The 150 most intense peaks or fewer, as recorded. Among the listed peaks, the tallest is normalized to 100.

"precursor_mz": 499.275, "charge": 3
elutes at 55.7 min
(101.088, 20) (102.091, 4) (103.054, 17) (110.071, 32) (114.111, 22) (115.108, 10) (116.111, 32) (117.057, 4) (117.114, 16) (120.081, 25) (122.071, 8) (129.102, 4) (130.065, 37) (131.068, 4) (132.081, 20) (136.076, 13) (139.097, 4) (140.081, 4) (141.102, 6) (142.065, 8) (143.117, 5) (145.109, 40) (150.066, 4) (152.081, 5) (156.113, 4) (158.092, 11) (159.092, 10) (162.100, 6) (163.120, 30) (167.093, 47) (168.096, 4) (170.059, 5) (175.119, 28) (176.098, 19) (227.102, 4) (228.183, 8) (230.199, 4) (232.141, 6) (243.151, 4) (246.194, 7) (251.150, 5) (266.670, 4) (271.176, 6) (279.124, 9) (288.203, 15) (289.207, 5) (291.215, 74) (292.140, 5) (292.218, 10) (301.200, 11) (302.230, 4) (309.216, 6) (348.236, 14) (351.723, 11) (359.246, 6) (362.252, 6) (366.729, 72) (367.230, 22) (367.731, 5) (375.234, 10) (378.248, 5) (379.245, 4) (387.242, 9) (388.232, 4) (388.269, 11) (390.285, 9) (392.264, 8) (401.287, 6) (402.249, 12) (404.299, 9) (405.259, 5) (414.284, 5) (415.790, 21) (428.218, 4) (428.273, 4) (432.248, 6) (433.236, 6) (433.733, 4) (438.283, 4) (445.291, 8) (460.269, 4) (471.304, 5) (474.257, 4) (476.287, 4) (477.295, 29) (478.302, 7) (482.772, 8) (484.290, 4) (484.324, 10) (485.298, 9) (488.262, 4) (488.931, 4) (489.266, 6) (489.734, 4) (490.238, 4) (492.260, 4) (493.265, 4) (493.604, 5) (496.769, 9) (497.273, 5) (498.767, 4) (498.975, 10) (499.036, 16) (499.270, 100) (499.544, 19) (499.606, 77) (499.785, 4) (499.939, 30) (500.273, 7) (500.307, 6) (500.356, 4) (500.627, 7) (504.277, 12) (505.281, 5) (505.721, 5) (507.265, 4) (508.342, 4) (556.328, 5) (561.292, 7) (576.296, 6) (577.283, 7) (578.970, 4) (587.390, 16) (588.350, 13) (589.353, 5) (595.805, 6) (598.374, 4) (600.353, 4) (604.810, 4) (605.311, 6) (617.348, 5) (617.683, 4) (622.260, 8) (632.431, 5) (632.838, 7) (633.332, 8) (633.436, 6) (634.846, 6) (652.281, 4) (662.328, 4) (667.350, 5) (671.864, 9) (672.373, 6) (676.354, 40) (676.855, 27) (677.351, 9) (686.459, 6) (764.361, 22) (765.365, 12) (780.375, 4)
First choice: [iTRAQ4plex]-SLK[iTRAQ4plex]DMEESIR
Confidence: 0.99
Could also be: n/a
Modified residues: an iTRAQ 4-plex tag on the N-terminus and an iTRAQ 4-plex tag on K3
Formula: C57[13C]6H110N16[15N]2O21S
Matched intensity: 37%
Bonds covered: 9 of 9
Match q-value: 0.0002
Organism: Homo sapiens
Precursor neutral mass: 1494.803 Da
Marked peaks: 114.111 (reporter), 115.108 (reporter), 116.111 (reporter), 117.114 (reporter), 145.109 (cleaved tag), 158.092 (y1-NH3), 175.119 (y1), 232.141 (b1), 271.176 (y2-NH3), 288.203 (y2), 289.207 (y2 M+1), 309.216 (b3^2), 366.729 (b4^2), 367.230 (b4^2 M+1), 367.731 (b4^2 M+2), 375.234 (y3), 432.248 (b5^2), 488.262 (b6-NH3^2), 493.265 (p-H2O^3), 493.604 (p-H2O^3 M+1), 496.769 (b6^2), 497.273 (b6^2 M+1), 499.270 (p^3), 499.606 (p^3 M+1), 499.939 (p^3 M+2), 500.273 (p^3 M+3), 504.277 (y4), 505.281 (y4 M+1), 561.292 (b7^2), 576.296 (y8^2), 595.805 (b8-H2O^2), 604.810 (b8^2), 605.311 (b8^2 M+1), 632.838 (y9^2), 764.361 (y6), 765.365 (y6 M+1)

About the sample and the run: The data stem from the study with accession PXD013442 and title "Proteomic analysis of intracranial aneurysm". The sample was prepared from Homo sapiens. Sample conditions: material: brain vessel tissue; groups in itraq mix: control and three intracranial aneurysm subgroups (pooled). The proteins underwent trypsin digestion. Tandem mass spectra were obtained on LTQ Orbitrap by means of HCD fragmentation.